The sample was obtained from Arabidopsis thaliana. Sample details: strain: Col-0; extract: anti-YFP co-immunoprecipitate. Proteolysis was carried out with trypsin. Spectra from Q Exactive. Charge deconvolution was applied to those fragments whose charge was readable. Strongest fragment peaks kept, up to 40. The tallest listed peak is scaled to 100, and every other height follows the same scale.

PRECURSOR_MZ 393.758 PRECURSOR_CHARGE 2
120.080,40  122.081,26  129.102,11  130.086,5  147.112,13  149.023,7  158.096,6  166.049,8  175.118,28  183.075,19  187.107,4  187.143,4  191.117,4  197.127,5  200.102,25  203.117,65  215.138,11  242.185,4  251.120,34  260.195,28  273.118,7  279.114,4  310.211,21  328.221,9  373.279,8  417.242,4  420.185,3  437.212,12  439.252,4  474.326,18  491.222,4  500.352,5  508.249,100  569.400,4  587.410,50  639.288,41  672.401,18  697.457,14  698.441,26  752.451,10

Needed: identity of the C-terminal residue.
It is lysine (K).

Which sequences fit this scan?
AQLTILK (very high, 99%)

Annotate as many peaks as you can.
- 129.102: y1-H2O
- 130.086: y1-NH3
- 147.112: y1
- 183.075: b2-NH3
- 200.102: b2
- 242.185: y2-H2O
- 260.195: y2
- 310.211: int LTI-H2O
- 328.221: int LTI
- 373.279: y3
- 474.326: y4
- 569.400: y5-H2O
- 587.410: y5
- 697.457: y6-H2O
- 698.441: y6-NH3

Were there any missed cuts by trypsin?
None were missed.

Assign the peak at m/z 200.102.
The peak at m/z 200.102 is b2: the first 2 residues (AQ), charge 1+.

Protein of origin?
ABC transporter G family member 35 (ABCG35, Q7PC86), residues 180 to 186; the same sequence is also encoded elsewhere (other genes: 5).